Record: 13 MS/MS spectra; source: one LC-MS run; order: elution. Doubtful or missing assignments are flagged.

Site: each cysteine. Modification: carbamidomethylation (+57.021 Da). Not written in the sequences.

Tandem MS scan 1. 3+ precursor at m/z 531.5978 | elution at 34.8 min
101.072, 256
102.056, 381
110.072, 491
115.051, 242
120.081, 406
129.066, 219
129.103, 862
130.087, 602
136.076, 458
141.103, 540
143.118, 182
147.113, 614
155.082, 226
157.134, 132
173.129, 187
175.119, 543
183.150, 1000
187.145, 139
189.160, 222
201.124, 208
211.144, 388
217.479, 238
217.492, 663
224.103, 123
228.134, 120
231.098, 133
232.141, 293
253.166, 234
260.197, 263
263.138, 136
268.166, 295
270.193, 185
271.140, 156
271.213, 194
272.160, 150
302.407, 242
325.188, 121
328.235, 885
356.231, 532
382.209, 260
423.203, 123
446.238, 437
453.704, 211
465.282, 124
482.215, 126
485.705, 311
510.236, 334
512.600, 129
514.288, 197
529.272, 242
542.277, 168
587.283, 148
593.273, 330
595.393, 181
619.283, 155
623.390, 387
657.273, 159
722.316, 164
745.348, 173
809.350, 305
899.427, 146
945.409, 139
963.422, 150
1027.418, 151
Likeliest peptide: K(+114.04)IPLGPSEM(+15.99)STM(+15.99)R [99%]
Mods: a diglycine remnant of ubiquitin on K1, oxidation on M9 and oxidation on M12
Theoretical neutral mass: 1591.7698 Da
Backbone bonds with an ion: 7 of 12
Source protein: Zinc finger SWIM domain-containing protein 8 (ZSWIM8, A7E2V4)
Protein positions: 891-903
Peak assignments: [(102.056, "imm. E"), (175.119, "y1"), (268.166, "int. PLG"), (328.235, "a2"), (356.231, "b2"), (423.203, "y3"), (446.238, "y4-64"), (453.704, "y8-64(2+)"), (485.705, "y8(2+)"), (510.236, "y4"), (542.277, "b9(2+)"), (587.283, "y11-64(2+)"), (593.273, "y5-64"), (595.393, "a5"), (619.283, "y11(2+)"), (623.390, "b5"), (657.273, "y5"), (722.316, "y6-64"), (809.350, "y7-64"), (963.422, "y9-64"), (1027.418, "y9")]

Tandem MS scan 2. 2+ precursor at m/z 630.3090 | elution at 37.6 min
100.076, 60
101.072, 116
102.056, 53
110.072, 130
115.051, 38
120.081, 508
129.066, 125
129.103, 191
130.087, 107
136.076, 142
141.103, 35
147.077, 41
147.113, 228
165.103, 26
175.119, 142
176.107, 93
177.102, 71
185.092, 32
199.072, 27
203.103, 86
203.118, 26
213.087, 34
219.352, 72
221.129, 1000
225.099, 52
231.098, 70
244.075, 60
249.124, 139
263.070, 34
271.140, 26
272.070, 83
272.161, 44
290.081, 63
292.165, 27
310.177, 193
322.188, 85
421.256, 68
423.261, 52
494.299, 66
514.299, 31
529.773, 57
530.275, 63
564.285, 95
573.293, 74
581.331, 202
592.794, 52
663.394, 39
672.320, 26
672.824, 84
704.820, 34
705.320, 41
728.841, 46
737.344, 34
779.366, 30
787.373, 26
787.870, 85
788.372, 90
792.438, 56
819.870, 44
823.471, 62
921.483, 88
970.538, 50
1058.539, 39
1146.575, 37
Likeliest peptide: ECFK(+114.04)SALYK [99%]
Mods: a diglycine remnant of ubiquitin on K4
Theoretical neutral mass: 1258.6016 Da
Backbone bonds with an ion: 7 of 8
Source protein: Sulfate transporter (SLC26A2, P50443)
Protein positions: 593-601
Peak assignments: [(102.056, "a1"), (120.081, "imm. F"), (129.103, "y1-18"), (130.087, "y1-17"), (136.076, "imm. Y"), (147.113, "y1"), (272.070, "b2-18"), (272.161, "int. SAL"), (290.081, "b2"), (292.165, "y2-18"), (310.177, "y2"), (423.261, "y3"), (494.299, "y4"), (514.299, "int. K(+114.04)SAL"), (581.331, "y5"), (823.471, "y6"), (970.538, "y7")]

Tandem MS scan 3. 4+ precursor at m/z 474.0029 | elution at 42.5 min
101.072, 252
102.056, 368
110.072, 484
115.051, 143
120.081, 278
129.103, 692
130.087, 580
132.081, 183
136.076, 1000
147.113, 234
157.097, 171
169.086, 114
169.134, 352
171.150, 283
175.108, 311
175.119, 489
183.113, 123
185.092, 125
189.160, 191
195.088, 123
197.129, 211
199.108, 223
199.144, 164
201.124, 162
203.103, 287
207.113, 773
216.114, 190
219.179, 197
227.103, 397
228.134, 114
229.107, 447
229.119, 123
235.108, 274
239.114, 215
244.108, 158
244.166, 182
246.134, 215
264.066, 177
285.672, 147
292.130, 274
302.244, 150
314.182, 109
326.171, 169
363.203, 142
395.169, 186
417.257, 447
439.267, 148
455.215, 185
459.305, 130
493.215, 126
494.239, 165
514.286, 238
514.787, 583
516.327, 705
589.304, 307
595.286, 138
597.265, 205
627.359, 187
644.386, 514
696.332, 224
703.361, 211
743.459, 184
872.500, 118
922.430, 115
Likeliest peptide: TTEQHVPEVEVQVK(+114.04)R [99%]
Mods: a diglycine remnant of ubiquitin on K14
Theoretical neutral mass: 1891.9752 Da
Backbone bonds with an ion: 10 of 14
Source protein: SNRPN upstream reading frame protein (SNURF, Q9Y675)
Protein positions: 13-27
Peak assignments: [(101.072, "imm. Q"), (102.056, "imm. E"), (110.072, "imm. H"), (175.108, "a2"), (175.119, "y1"), (185.092, "b2-18"), (203.103, "b2"), (314.182, "y4-17(2+)"), (326.171, "int. VPE"), (395.169, "int. EQH"), (417.257, "y2"), (455.215, "int. PEVE"), (494.239, "int. EQHV"), (516.327, "y3"), (597.265, "b5"), (627.359, "y4-17"), (644.386, "y4"), (696.332, "b6"), (743.459, "y5"), (872.500, "y6"), (922.430, "b8")]

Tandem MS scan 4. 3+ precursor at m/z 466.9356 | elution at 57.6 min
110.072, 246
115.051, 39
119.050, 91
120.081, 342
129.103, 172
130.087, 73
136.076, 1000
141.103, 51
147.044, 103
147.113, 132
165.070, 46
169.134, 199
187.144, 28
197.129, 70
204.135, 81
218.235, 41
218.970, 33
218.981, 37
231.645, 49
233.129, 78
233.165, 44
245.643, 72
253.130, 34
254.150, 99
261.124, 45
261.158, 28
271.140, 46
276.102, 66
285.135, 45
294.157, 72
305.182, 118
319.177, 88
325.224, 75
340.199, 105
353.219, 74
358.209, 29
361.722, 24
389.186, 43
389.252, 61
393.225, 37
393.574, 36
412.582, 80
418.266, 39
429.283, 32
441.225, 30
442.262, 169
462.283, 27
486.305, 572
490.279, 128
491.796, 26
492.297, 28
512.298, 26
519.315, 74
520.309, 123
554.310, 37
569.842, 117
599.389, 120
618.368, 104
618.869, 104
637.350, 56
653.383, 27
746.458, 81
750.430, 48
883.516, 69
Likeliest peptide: YPVGVHFLPK(+114.04)K [99%]
Mods: a diglycine remnant of ubiquitin on K10
Theoretical neutral mass: 1397.7820 Da
Backbone bonds with an ion: 10 of 10
Source protein: Adenosylhomocysteinase (AHCY, P23526)
Protein positions: 379-389
Peak assignments: [(110.072, "imm. H"), (120.081, "imm. F"), (129.103, "y1-18"), (130.087, "y1-17"), (136.076, "imm. Y"), (147.113, "y1"), (169.134, "int. PV-28"), (197.129, "int. PV"), (233.129, "a2"), (233.165, "int. FL-28"), (254.150, "int. PVG"), (261.124, "b2"), (261.158, "int. FL"), (285.135, "int. HF"), (294.157, "int. GVH"), (340.199, "int. PK(+114.04)"), (353.219, "int. PVGV"), (389.252, "y2"), (393.225, "int. VGVH"), (412.582, "y10(3+)"), (441.225, "int. GVHF"), (442.262, "y6(2+)"), (486.305, "y3"), (490.279, "int. PVGVH"), (491.796, "y7(2+)"), (492.297, "y7(2+)+i"), (520.309, "y8(2+)"), (569.842, "y9(2+)"), (599.389, "y4"), (618.368, "y10(2+)"), (618.869, "y10(2+)+i"), (637.350, "int. PVGVHF"), (746.458, "y5"), (883.516, "y6")]

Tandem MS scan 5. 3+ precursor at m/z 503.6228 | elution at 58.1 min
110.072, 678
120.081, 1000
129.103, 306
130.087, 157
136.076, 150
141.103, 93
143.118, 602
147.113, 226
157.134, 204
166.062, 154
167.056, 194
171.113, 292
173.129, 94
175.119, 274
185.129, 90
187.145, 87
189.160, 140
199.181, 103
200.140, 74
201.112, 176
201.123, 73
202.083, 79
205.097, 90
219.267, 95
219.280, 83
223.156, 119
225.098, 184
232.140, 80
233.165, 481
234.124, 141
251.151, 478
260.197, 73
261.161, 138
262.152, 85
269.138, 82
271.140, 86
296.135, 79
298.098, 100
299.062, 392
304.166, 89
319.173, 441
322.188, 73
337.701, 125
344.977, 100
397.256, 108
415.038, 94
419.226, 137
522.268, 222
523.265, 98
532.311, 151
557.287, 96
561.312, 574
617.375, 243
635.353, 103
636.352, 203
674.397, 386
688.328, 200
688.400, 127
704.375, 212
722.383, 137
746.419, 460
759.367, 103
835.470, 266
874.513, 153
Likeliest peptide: LHAEAISLLK(+114.04)SGR [99%]
Mods: a diglycine remnant of ubiquitin on K10
Theoretical neutral mass: 1507.8471 Da
Backbone bonds with an ion: 10 of 12
Source protein: Vacuolar protein sorting-associated protein 11 homolog (VPS11, Q9H270)
Protein positions: 646-658
Peak assignments: [(110.072, "imm. H"), (175.119, "y1"), (223.156, "a2"), (232.140, "y2"), (251.151, "b2"), (319.173, "y3"), (322.188, "b3"), (337.701, "y5(2+)"), (522.268, "b5"), (561.312, "y4"), (635.353, "b6"), (674.397, "y5"), (704.375, "b7-18"), (722.383, "b7"), (835.470, "b8"), (874.513, "y7")]
Likely co-fragmented peptide: LASHLNLAMCHLK (3+), giving y1 147.113, b2 185.129, y2 260.197, y3 397.256, y4 557.287, b6 636.352, y5 688.328, y6 759.367

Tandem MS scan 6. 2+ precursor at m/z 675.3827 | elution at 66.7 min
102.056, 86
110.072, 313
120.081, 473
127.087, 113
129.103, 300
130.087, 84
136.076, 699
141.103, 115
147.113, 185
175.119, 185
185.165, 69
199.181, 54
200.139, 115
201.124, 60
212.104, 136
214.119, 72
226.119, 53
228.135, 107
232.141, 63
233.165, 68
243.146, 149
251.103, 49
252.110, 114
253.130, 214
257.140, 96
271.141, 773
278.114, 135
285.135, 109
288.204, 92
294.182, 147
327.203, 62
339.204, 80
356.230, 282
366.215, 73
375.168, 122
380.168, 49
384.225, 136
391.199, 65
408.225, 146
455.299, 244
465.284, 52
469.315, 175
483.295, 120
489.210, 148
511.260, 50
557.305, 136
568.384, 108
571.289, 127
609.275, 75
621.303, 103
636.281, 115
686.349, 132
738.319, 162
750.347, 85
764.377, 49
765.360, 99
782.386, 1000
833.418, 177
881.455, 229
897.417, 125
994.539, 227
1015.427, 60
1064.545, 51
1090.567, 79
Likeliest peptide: LK(+114.04)LVPNYNFK [99%]
Mods: a diglycine remnant of ubiquitin on K2
Theoretical neutral mass: 1348.7503 Da
Backbone bonds with an ion: 7 of 9
Source protein: Neurobeachin-like protein 1 (NBEAL1, Q6ZS30)
Protein positions: 1812-1821
Peak assignments: [(120.081, "imm. F"), (129.103, "y1-18"), (130.087, "y1-17"), (136.076, "imm. Y"), (147.113, "y1"), (212.104, "int. PN"), (278.114, "int. NY"), (294.182, "y2"), (339.204, "b2-17"), (356.230, "b2"), (375.168, "int. PNY"), (391.199, "y3-17"), (408.225, "y3"), (455.299, "int. K(+114.04)LV"), (469.315, "b3"), (489.210, "int. PNYN"), (568.384, "b4"), (571.289, "y4"), (636.281, "int. PNYNF"), (765.360, "y6-17"), (782.386, "y6"), (881.455, "y7"), (994.539, "y8")]

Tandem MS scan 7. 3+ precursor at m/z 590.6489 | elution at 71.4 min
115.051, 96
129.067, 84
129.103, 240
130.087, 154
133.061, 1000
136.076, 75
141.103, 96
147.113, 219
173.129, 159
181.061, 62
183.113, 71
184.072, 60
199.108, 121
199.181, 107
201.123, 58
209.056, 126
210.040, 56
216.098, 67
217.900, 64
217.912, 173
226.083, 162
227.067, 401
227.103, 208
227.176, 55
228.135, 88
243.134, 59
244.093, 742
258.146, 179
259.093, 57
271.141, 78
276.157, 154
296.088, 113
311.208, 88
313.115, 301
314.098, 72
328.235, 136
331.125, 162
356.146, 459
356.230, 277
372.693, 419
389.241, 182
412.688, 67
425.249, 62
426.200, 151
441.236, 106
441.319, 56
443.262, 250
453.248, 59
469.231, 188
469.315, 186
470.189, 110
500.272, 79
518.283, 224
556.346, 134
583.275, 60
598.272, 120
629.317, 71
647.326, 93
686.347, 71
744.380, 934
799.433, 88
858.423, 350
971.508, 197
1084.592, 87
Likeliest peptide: DQSLK(+114.04)ILNPEEIEK [99%]
Mods: a diglycine remnant of ubiquitin on K5
Theoretical neutral mass: 1768.9207 Da
Backbone bonds with an ion: 11 of 13
Source protein: Proteasome subunit alpha type-7 (PSMA7, O14818)
Protein positions: 214-227
Peak assignments: [(129.103, "y1-18"), (130.087, "y1-17"), (147.113, "y1"), (173.129, "int. SL-28"), (183.113, "int. SL-18"), (199.108, "int. PE-28"), (199.181, "int. IL-28"), (201.123, "int. SL"), (216.098, "a2"), (226.083, "b2-18"), (227.067, "b2-17"), (227.103, "int. PE"), (227.176, "int. IL"), (228.135, "int. LN"), (243.134, "int. EI"), (244.093, "b2"), (258.146, "y2-18"), (259.093, "int. EE"), (276.157, "y2"), (313.115, "b3-18"), (314.098, "b3-17"), (328.235, "int. LK(+114.04)-28"), (331.125, "b3"), (356.146, "int. PEE"), (356.230, "int. LK(+114.04)"), (372.693, "y6(2+)"), (389.241, "y3"), (425.249, "int. SLK(+114.04)-18"), (426.200, "b4-18"), (443.262, "int. SLK(+114.04)"), (469.231, "int. PEEI"), (469.315, "int. LK(+114.04)I"), (470.189, "int. NPEE"), (500.272, "y4-18"), (518.283, "y4"), (556.346, "int. SLK(+114.04)I"), (598.272, "int. PEEIE"), (629.317, "y5-18"), (647.326, "y5"), (686.347, "b5"), (744.380, "y6"), (799.433, "b6"), (858.423, "y7"), (971.508, "y8"), (1084.592, "y9")]

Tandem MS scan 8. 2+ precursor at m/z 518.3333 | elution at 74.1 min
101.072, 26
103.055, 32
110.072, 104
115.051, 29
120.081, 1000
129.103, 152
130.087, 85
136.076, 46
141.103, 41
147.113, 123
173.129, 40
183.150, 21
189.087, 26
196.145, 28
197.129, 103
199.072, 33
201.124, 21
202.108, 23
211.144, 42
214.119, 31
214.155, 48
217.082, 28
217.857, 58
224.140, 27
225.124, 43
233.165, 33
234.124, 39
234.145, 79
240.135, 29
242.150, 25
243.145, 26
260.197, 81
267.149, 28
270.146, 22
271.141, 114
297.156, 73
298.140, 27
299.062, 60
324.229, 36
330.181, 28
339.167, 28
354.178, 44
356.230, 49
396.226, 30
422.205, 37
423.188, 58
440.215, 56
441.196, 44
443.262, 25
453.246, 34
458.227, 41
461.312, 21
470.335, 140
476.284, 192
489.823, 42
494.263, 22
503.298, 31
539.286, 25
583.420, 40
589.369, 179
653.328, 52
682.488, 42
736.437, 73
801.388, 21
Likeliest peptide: (-17.03)-QK(+114.04)VLPLLK [90%]
Mods: cyclisation to pyroglutamate on the N-terminus and a diglycine remnant of ubiquitin on K2
Theoretical neutral mass: 1034.6488 Da
Backbone bonds with an ion: 5 of 7
Source protein: Nonsense-mediated mRNA decay factor SMG8 (SMG8, Q8ND04)
Protein positions: 235-242
Peak assignments: [(101.072, "imm. Q"), (129.103, "y1-18"), (130.087, "y1-17"), (147.113, "y1"), (260.197, "y2"), (354.178, "b2"), (453.246, "b3"), (470.335, "y4"), (583.420, "y5"), (682.488, "y6")]

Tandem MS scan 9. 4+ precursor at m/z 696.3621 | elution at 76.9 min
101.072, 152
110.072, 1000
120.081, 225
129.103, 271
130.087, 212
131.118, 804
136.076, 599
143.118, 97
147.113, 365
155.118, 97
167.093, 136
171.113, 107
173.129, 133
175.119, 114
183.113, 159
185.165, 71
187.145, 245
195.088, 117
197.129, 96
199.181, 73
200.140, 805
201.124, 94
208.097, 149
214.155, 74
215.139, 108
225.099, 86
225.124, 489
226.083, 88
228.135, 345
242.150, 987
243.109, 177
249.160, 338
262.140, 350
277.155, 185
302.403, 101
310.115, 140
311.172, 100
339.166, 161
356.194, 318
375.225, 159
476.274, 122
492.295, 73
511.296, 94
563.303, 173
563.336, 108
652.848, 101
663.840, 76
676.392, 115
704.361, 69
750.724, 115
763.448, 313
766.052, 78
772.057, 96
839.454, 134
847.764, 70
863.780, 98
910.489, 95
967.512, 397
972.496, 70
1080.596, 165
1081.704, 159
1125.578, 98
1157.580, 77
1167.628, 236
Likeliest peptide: IQNIGEQGHM(+15.99)ALLGHSLGAYISTLDK [99%]
Mods: oxidation on M10
Theoretical neutral mass: 2781.4120 Da
Backbone bonds with an ion: 15 of 25
Source protein: Pyridoxal-dependent decarboxylase domain-containing protein 1 (PDXDC1, Q6P996)
Protein positions: 82-107
Peak assignments: [(101.072, "imm. Q"), (110.072, "imm. H"), (129.103, "y1-18"), (130.087, "y1-17"), (136.076, "imm. Y"), (143.118, "int. IG-28"), (147.113, "y1"), (167.093, "int. GH-28"), (171.113, "int. IG"), (173.129, "int. SL-28"), (183.113, "int. SL-18"), (187.145, "int. TL-28"), (195.088, "int. GH"), (197.129, "int. TL-18"), (200.140, "int. NI-28"), (201.124, "int. SL"), (214.155, "a2"), (215.139, "int. TL"), (225.099, "int. HS"), (225.124, "b2-17"), (228.135, "int. NI"), (242.150, "b2"), (243.109, "int. QN"), (249.160, "int. YI-28"), (262.140, "y2"), (277.155, "int. YI"), (339.166, "b3-17"), (356.194, "b3"), (375.225, "y3"), (476.274, "y4"), (563.303, "y5"), (652.848, "y12(2+)"), (676.392, "y6"), (772.057, "y22(3+)"), (839.454, "y7"), (847.764, "y24(3+)"), (910.489, "y8"), (967.512, "y9"), (972.496, "b19(2+)"), (1080.596, "y10"), (1125.578, "y22-64(2+)"), (1157.580, "y22(2+)"), (1167.628, "y11")]

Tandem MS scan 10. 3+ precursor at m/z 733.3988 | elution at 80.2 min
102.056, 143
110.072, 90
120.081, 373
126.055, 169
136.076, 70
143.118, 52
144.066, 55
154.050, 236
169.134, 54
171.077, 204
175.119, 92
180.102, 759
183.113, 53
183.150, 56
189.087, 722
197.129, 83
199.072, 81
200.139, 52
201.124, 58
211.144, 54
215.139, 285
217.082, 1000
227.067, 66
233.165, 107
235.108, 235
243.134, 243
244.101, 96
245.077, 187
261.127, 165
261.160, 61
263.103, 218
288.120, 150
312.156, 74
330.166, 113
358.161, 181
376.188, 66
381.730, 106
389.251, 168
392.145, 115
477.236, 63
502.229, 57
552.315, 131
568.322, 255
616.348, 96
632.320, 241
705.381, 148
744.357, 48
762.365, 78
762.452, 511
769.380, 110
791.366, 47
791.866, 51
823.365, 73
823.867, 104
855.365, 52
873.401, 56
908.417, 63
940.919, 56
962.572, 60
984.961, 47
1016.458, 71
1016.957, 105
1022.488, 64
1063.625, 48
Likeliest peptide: LM(+15.99)PGTYTLEITSIPLYKK(+114.04) [75%]; or LM(+15.99)PGTYTLEITSIPLYK(+114.04)K [10%]
Source protein: Fibrillin-2 (FBN2, P35556)
Protein positions: 2863-2880
Peak assignments for the leading candidate: [(102.056, "imm. E"), (136.076, "imm. Y"), (197.129, "b2-64"), (261.127, "b2"), (381.730, "y5(2+)"), (389.251, "y2"), (552.315, "y3"), (762.452, "y5"), (962.572, "y7"), (1022.488, "b9"), (1063.625, "y8")]

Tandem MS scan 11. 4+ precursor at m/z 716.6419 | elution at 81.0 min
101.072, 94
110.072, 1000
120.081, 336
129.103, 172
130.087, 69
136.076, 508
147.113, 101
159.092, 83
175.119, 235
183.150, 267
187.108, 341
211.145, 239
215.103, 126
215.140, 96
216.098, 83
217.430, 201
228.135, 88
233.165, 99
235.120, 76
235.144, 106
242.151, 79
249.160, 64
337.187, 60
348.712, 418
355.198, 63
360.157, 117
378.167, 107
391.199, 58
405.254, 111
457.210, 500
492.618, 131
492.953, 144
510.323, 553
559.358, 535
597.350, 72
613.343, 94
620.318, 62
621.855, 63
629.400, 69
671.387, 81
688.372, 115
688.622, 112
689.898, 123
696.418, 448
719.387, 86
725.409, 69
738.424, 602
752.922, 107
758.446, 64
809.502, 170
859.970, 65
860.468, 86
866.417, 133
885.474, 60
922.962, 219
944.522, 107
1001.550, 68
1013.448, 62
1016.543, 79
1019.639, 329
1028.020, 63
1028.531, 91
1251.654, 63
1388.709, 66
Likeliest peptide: LPGSIQHVYGAQHPPFDPLLHGTLLR [90%]
Mods: none
Theoretical neutral mass: 2862.5293 Da
Backbone bonds with an ion: 12 of 25
Source protein: TBC1 domain family member 22A (TBC1D22A, Q8WUA7)
Protein positions: 18-43
Peak assignments: [(101.072, "imm. Q"), (110.072, "imm. H"), (120.081, "imm. F"), (136.076, "imm. Y"), (175.119, "y1"), (183.150, "a2"), (211.145, "b2"), (215.140, "int. TL"), (235.120, "int. HP"), (242.151, "int. IQ"), (337.187, "b4-18"), (348.712, "y6(2+)"), (355.198, "b4"), (360.157, "int. PFD"), (391.199, "int. VYGA"), (405.254, "y7(2+)"), (457.210, "int. PPFD"), (492.618, "y13(3+)"), (492.953, "y13(3+)+i"), (510.323, "y9(2+)"), (559.358, "y5"), (620.318, "int. PGSIQH"), (688.372, "y25(4+)"), (688.622, "y25(4+)+i"), (689.898, "y12(2+)"), (696.418, "y6"), (738.424, "y13(2+)"), (809.502, "y7"), (922.962, "b17(2+)"), (1016.543, "y18(2+)"), (1019.639, "y9"), (1028.020, "b19(2+)"), (1251.654, "b12"), (1388.709, "b13")]

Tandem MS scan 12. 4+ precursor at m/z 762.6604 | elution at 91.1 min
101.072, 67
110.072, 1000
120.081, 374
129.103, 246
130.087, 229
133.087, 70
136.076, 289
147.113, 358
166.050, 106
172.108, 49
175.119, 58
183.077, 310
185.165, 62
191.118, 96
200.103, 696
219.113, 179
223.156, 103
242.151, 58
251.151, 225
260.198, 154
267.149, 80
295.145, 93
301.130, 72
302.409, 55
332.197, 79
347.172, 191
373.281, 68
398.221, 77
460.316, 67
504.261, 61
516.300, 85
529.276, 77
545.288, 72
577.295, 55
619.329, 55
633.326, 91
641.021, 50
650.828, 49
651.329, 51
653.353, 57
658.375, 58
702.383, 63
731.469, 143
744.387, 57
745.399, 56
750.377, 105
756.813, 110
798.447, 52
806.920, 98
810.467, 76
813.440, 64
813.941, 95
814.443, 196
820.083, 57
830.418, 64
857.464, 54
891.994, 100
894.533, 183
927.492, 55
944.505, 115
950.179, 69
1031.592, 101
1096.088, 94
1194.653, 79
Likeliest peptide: AQFFLHLSPSHYALLQYHYGTLSLLK [99%]
Mods: none
Theoretical neutral mass: 3046.6069 Da
Backbone bonds with an ion: 18 of 25
Source protein: ER membrane protein complex subunit 1 (EMC1, Q8N766)
Protein positions: 289-314
Peak assignments: [(101.072, "imm. Q"), (110.072, "imm. H"), (120.081, "imm. F"), (129.103, "y1-18"), (130.087, "y1-17"), (136.076, "imm. Y"), (147.113, "y1"), (172.108, "a2"), (183.077, "b2-17"), (200.103, "b2"), (223.156, "int. LH-28"), (242.151, "int. LQ"), (251.151, "int. LH"), (260.198, "y2"), (267.149, "int. FF-28"), (295.145, "int. FF"), (301.130, "int. HY"), (347.172, "b3"), (373.281, "y3"), (398.221, "int. FLH"), (460.316, "y4"), (516.300, "y9(2+)"), (545.288, "int. FFLH"), (633.326, "b11(2+)"), (653.353, "y11-17(2+)"), (731.469, "y7"), (744.387, "b6"), (750.377, "b13(2+)"), (806.920, "b14(2+)"), (810.467, "y14(2+)"), (814.443, "y21(3+)"), (857.464, "b7"), (891.994, "y15(2+)"), (894.533, "y8"), (927.492, "b16(2+)"), (944.505, "b8"), (950.179, "y24(3+)"), (1031.592, "y9"), (1096.088, "y19(2+)"), (1194.653, "y10")]

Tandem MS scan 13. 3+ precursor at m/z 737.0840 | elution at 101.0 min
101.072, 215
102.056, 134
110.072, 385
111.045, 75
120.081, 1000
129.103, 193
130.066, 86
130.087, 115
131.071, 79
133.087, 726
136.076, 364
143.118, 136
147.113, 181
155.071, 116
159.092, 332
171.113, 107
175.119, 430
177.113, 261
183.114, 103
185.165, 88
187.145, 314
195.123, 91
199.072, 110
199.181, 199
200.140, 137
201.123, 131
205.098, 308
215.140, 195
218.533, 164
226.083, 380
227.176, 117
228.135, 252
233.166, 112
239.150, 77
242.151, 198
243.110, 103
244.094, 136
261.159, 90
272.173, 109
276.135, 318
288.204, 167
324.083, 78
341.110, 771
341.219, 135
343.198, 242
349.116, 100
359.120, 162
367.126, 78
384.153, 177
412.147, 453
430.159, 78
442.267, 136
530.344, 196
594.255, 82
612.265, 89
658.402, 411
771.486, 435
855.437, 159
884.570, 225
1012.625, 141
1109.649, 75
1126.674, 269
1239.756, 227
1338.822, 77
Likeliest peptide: ENDAVTIQVLNQLIQK(+114.04)IR [99%]
Mods: a diglycine remnant of ubiquitin on K16
Theoretical neutral mass: 2208.2226 Da
Backbone bonds with an ion: 13 of 17
Source protein: Vacuolar protein sorting-associated protein 35 (VPS35, Q96QK1)
Protein positions: 734-751
Peak assignments: [(101.072, "imm. Q"), (102.056, "a1"), (175.119, "y1"), (226.083, "b2-18"), (244.094, "b2"), (288.204, "y2"), (341.110, "b3-18"), (341.219, "int. IQV"), (343.198, "int. TIQ"), (359.120, "b3"), (412.147, "b4-18"), (430.159, "b4"), (442.267, "int. VTIQ"), (530.344, "y3"), (612.265, "b6-18"), (658.402, "y4"), (771.486, "y5"), (884.570, "y6"), (1012.625, "y7"), (1109.649, "y8-17"), (1126.674, "y8"), (1239.756, "y9"), (1338.822, "y10")]

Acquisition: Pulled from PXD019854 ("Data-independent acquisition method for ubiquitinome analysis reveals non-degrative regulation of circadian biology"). Material from Homo sapiens was analysed. Experimental condition: strain: U2OS; material: cells; treatment: MG132 (proteasome inhibitor); dose: 10 µM; time: 4 h; medium: DMEM with 10% fetal bovine serum; extract: diGly (K-ε-GG) antibody enrichment; fraction: pool P1. Protease: trypsin. The measurements used Q Exactive as the mass spectrometer and HCD for fragmentation.